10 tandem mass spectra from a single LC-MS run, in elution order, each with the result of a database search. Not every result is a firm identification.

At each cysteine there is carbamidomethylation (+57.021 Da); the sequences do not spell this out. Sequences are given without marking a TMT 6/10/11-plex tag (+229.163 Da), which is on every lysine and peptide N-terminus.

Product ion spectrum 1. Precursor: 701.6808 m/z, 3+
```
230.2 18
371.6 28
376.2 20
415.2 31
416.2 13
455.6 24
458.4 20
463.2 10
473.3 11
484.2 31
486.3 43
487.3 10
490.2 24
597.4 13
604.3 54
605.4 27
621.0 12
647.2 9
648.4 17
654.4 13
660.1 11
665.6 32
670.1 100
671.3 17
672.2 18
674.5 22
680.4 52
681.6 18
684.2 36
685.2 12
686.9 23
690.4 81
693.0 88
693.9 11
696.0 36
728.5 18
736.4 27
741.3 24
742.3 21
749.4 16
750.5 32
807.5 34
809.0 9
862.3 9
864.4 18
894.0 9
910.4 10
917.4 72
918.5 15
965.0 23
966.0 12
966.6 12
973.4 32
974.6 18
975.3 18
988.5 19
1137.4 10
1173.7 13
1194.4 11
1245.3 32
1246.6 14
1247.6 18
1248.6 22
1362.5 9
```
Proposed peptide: SVACTNCN(+0.98)GPAHNNK
Confidence: 85%
Other possibilities: another sequence or form (confidence 15%)
Elemental formula: C79[13C]8H141N25[15N]2O29S2; Calculated mass: 2102.0039 Da
Marked peaks: 376.2 y_1; 490.2 y_2; 604.3 y_3; 741.3 y_4; 966.6 y_7; 484.2 y_7++; 486.3 y_11+++; 809.0 y_12++; 894.0 y_14++; 647.2 b_4; 862.3 b_6; 1137.4 b_8; 1194.4 b_9; 1362.5 b_11; 750.5 b_12++; 807.5 b_13++; 864.4 b_14++; 696.0 precursor-H2O+++; 605.4 y_3 isotope

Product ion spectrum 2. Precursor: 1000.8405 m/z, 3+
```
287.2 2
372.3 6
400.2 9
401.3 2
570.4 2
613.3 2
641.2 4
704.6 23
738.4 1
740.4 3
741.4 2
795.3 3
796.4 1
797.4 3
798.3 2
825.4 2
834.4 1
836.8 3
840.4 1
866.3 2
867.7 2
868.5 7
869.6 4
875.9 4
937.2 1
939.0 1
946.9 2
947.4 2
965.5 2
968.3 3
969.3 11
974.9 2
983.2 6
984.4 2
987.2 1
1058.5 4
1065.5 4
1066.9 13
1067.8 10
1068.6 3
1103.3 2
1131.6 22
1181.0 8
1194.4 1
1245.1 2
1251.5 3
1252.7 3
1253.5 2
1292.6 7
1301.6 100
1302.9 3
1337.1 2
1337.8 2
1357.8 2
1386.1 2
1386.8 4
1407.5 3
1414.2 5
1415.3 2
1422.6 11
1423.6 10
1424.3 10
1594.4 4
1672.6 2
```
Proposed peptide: GIP(+15.99)GAVGAP(+15.99)GPAGASGDRGEAGAAGPSGPAGPR
Confidence: 55%
Other possibilities: GIP(+15.99)GAVGAPGP(+15.99)AGASGDRGEAGAAGPSGPAGPR (confidence 15%); another sequence or form (confidence 30%)
Marked peaks for the first candidate: 738.4 y_8; 795.3 y_9; 1065.5 y_13; 1251.5 y_15; 704.6 y_16++; 1066.9 y_25++; 1357.8 y_32++; 287.2 b_1; 740.4 b_6; 868.5 b_8; 875.9 b_18++; 968.3 b_20++; 372.3 a_2; 400.2 y_4 or b_2; 1181.0 y_28++ or b_26++; 1301.6 y_31++ or b_29++; 741.4 b_6 isotope; 796.4 y_9 isotope

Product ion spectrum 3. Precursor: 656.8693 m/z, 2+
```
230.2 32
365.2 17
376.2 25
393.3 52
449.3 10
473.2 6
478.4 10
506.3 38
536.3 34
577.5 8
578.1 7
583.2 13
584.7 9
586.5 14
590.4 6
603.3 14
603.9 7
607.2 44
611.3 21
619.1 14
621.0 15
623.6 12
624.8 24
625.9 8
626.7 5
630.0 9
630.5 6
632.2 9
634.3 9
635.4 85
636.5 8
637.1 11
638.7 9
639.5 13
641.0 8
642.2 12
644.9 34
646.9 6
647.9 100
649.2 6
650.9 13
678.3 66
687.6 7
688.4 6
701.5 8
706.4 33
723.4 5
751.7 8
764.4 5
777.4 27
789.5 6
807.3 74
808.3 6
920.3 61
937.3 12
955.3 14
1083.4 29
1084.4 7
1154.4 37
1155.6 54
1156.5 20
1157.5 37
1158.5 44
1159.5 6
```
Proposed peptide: YIQ(+0.98)AACK
Confidence: 99%
Elemental formula: C53[13C]8H99N11[15N]2O16S; Calculated mass: 1311.7263 Da; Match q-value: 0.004
Marked peaks: 376.2 y_1; 536.3 y_2; 678.3 y_4; 807.3 y_5; 920.3 y_6; 393.3 b_1; 506.3 b_2; 635.4 b_3; 706.4 b_4; 777.4 b_5; 937.3 b_6; 590.4 y_3-NH3; 789.5 y_5-H2O; 365.2 a_1; 478.4 a_2; 607.2 y_3 or a_3; 647.9 precursor-H2O++; 636.5 b_3 isotope; 808.3 y_5 isotope

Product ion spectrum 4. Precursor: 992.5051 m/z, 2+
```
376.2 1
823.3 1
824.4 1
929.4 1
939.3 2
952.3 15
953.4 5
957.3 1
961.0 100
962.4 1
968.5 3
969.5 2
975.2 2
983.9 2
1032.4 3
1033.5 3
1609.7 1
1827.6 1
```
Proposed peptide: TNACFEPANQM(+15.99)VK
Confidence: 65%
Other possibilities: another sequence or form (confidence 35%)
Marked peaks: 376.2 y_1; 823.3 b_5; 952.3 b_6; 953.4 b_6 isotope

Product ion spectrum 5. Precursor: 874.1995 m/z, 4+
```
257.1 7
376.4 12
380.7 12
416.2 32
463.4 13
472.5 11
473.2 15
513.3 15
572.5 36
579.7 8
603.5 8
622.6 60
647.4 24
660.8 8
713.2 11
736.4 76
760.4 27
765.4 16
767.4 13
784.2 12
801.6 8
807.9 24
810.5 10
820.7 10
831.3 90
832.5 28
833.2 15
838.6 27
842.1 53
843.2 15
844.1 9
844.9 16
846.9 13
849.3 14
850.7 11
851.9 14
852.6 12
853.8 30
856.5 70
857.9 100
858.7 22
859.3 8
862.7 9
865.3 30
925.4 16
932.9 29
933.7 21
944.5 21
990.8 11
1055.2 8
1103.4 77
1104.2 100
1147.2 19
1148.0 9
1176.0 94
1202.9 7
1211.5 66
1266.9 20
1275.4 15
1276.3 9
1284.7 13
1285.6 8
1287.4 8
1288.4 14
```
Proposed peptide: M(+15.99)AQALALQAGSPEDGAPPRGSESTPDSLHK isolated at M+1
Confidence: 99%
Elemental formula: C142[13C]8H244N40[15N]2O51S; Calculated mass: 3491.7720 Da; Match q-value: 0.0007
Marked peaks: 376.4 y_1; 513.3 y_2; 257.1 y_2++; 713.2 y_4; 925.4 y_6; 463.4 y_6++; 603.5 y_15+++; 932.9 y_16++; 622.6 y_16+++; 990.8 y_17++; 660.8 y_17+++; 1055.2 y_18++; 1103.4 y_19++; 736.4 y_19+++; 1147.2 y_20++; 765.4 y_20+++; 1176.0 y_21++; 784.2 y_21+++; 1211.5 y_22++; 807.9 y_22+++; 1275.4 y_23++; 850.7 y_23+++; 647.4 b_4; 760.4 b_5; 831.3 b_6; 416.2 b_6++; 944.5 b_7; 572.5 b_9++; 1284.7 b_24++; 810.5 y_5-H2O; 1202.9 y_22-NH3++; 832.5 b_6 isotope

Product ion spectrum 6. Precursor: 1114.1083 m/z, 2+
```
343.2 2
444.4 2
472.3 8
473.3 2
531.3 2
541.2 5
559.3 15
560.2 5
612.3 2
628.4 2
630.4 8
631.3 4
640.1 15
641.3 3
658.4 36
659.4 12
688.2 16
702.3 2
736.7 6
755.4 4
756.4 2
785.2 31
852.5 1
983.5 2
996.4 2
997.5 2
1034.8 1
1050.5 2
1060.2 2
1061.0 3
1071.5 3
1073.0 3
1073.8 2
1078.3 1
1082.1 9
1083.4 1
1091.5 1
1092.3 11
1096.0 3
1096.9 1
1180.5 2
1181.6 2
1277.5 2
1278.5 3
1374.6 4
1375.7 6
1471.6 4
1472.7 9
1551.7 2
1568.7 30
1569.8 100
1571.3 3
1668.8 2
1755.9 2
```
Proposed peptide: LESVPPPPPSPSAAAAGAPGAR isolated at M+1
Confidence: 99%
Elemental formula: C96[13C]4H161N26[15N]O30; Calculated mass: 2225.2007 Da; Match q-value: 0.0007
Marked peaks: 1374.6 y_16; 688.2 y_16++; 1471.6 y_17; 1568.7 y_18; 785.2 y_18++; 343.2 b_1; 472.3 b_2; 559.3 b_3; 658.4 b_4; 755.4 b_5; 852.5 b_6; 1755.9 b_17; 541.2 b_3-H2O; 531.3 a_3; 630.4 a_4; 473.3 b_2 isotope; 560.2 b_3 isotope; 659.4 b_4 isotope; 756.4 b_5 isotope

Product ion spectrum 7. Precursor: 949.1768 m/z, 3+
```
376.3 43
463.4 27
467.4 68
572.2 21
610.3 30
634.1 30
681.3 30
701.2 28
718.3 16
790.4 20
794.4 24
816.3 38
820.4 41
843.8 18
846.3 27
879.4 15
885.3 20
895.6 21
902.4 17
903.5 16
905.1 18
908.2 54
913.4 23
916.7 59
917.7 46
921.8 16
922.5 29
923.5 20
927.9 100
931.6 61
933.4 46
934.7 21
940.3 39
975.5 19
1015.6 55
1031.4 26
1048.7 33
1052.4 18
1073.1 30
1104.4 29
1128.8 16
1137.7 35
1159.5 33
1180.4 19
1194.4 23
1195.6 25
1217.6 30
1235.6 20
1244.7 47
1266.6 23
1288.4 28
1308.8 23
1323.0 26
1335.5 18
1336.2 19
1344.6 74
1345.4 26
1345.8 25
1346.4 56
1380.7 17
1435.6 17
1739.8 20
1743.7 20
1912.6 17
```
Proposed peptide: QTIEN(+0.98)SQGAYQEAFDISKK
Confidence: 98%
Elemental formula: C117[13C]12H204N27[15N]3O41; Calculated mass: 2844.5114 Da; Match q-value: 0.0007
Marked peaks: 376.3 y_1; 820.4 y_3; 933.4 y_4; 467.4 y_4++; 1048.7 y_5; 1195.6 y_6; 1266.6 y_7; 634.1 y_7++; 843.8 y_10++; 879.4 y_11++; 908.2 y_12++; 1015.6 y_14++; 1073.1 y_15++; 1137.7 y_16++; 1194.4 y_17++; 1244.7 y_18++; 572.2 b_3; 701.2 b_4; 816.3 b_5; 1031.4 b_7; 1159.5 b_9; 790.4 b_12++; 1912.6 b_15; 1739.8 y_11-H2O; 885.3 b_6-H2O; 1235.6 b_18++ or y_18-H2O++

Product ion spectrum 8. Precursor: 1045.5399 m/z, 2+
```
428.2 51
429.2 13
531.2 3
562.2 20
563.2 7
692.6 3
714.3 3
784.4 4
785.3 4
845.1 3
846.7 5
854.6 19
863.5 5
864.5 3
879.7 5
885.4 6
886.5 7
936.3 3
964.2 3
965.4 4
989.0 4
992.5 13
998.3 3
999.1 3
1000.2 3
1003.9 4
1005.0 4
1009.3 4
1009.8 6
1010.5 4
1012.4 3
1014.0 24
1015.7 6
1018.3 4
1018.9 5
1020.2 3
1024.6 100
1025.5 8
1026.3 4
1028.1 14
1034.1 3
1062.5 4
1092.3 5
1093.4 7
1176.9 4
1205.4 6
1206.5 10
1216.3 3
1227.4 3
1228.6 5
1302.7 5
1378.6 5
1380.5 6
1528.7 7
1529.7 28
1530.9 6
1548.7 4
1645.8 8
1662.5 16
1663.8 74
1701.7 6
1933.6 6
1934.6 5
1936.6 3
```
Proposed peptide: CGDSTLTQITAGLDPVGR
Confidence: 90%
Elemental formula: C84[13C]4H149N24[15N]O31S; Calculated mass: 2089.0677 Da; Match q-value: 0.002; Specificity: one end was not made by the enzyme
Marked peaks: 428.2 y_4; 784.4 y_8; 885.4 y_9; 1227.4 y_12; 1528.7 y_15; 562.2 b_3; 863.5 b_6; 964.2 b_7; 1092.3 b_8; 1205.4 b_9; 1662.5 b_14; 1529.7 b_13-H2O; 1645.8 b_14-NH3; 936.3 a_7; 563.2 b_3 isotope; 864.5 b_6 isotope; 1530.9 b_13-H2O isotope

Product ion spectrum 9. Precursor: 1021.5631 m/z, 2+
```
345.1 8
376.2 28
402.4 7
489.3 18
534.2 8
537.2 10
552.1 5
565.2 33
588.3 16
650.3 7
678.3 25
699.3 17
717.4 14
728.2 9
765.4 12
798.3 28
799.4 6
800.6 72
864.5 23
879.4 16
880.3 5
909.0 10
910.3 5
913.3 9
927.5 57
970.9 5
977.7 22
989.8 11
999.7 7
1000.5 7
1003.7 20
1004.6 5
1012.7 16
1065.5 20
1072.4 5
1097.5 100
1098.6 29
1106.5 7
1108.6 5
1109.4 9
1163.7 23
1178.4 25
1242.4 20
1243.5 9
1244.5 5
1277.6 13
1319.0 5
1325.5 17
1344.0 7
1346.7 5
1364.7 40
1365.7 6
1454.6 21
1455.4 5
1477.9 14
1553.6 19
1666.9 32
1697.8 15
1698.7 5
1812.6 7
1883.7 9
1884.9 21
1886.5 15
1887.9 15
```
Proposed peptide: DGYISNGELFQ(+0.98)VLK
Confidence: 99%
Elemental formula: C88[13C]8H150N18[15N]2O28; Calculated mass: 2041.1138 Da; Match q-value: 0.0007
Marked peaks: 376.2 y_1; 489.3 y_2; 588.3 y_3; 717.4 y_4; 864.5 y_5; 977.7 y_6; 1106.5 y_7; 1163.7 y_8; 1277.6 y_9; 1364.7 y_10; 1477.9 y_11; 1697.8 y_13; 345.1 b_1; 402.4 b_2; 565.2 b_3; 678.3 b_4; 765.4 b_5; 879.4 b_6; 1065.5 b_8; 1325.5 b_10; 1454.6 b_11; 1553.6 b_12; 1666.9 b_13; 1346.7 y_10-H2O; 537.2 a_3; 650.3 a_4; 1012.7 precursor-H2O++; 880.3 b_6 isotope; 1365.7 y_10 isotope; 1698.7 y_13 isotope

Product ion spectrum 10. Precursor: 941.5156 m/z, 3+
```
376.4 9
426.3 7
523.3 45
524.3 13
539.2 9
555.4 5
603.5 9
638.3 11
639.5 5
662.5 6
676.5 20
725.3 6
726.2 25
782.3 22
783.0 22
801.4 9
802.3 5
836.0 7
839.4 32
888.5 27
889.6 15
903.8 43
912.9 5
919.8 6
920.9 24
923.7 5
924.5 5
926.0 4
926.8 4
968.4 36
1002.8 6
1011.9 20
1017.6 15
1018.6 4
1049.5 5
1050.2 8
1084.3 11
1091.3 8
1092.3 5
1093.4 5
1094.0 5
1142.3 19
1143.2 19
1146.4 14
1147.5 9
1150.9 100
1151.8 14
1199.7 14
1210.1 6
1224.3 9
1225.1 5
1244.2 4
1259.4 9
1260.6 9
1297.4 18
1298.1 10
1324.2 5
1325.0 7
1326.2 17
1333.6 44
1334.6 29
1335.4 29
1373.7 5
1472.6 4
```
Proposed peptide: PVLGENNRLEVIIEESYDFK
Confidence: 99%
Elemental formula: C122[13C]8H206N28[15N]2O39; Calculated mass: 2821.5268 Da; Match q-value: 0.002
Marked peaks: 376.4 y_1; 523.3 y_2; 638.3 y_3; 801.4 y_4; 888.5 y_5; 1017.6 y_6; 1146.4 y_7; 1049.5 y_15++; 426.3 b_2; 539.2 b_3; 725.3 b_5; 839.4 b_6; 555.4 b_8++; 676.5 b_10++; 726.2 b_11++; 782.3 b_12++; 903.8 b_14++; 968.4 b_15++; 1011.9 b_16++; 1150.9 b_18++; 1224.3 b_19++; 524.3 y_2 isotope; 639.5 y_3 isotope; 802.3 y_4 isotope; 889.6 y_5 isotope; 1018.6 y_6 isotope; 1147.5 y_7 isotope

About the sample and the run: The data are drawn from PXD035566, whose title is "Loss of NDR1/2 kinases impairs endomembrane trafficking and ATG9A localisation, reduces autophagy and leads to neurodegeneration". Species: Mus musculus. Conditions of this sample: strain: C57BL/6J background; material: hippocampus; time: postnatal day 20; extract: total proteome (phospho-enrichment flow-through), high-pH reversed-phase fraction; tmt mix: 5 control and 5 Ndr1/2 double knockout hippocampi; fraction: high-pH fraction 4. Enzymatic digestion was performed using trypsin. Measured on Orbitrap Eclipse (CID). Low-resolution MS/MS; allow 0.5 m/z on fragment masses.